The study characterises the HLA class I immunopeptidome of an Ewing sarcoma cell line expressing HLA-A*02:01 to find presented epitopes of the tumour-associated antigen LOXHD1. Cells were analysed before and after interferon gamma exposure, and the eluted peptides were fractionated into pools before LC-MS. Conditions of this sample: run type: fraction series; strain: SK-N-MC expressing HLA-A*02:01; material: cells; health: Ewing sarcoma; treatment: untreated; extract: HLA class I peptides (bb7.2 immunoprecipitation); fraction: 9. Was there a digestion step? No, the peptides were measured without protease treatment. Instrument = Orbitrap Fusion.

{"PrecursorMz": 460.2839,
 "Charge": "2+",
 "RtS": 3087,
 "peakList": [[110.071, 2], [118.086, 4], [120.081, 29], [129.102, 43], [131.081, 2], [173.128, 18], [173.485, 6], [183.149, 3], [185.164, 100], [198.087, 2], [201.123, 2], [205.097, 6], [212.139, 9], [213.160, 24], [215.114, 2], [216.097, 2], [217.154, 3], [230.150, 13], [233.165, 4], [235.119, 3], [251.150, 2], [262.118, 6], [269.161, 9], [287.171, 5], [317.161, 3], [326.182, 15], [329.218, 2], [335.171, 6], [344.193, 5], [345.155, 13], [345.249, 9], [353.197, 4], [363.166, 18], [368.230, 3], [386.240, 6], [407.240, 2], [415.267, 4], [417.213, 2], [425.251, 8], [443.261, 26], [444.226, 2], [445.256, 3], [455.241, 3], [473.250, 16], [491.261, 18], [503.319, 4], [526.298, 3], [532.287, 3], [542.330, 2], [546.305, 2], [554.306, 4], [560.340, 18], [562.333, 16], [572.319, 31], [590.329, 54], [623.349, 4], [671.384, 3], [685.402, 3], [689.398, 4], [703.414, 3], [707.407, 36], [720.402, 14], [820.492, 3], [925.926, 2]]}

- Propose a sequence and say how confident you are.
  1) VIFGGTKVV: near certain

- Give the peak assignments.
  y1 at 118.09; y2 at 217.15; y3 at 345.25; y5 at 503.32; y6 at 560.34; y7 at 707.41; y8 at 820.49; b2 at 213.16; b7 at 703.41; y6-H2O at 542.33; y7-H2O at 689.40; b7-H2O at 685.40; a2 at 185.16; int GGT-H2O at 198.09; int GGT at 216.10; int FGG at 262.12; int GTK-H2O at 269.16; int GTK at 287.17; int TKV at 329.22; int GGTK at 344.19; int FGGT at 363.17; int GTKV at 386.24; immonium F at 120.08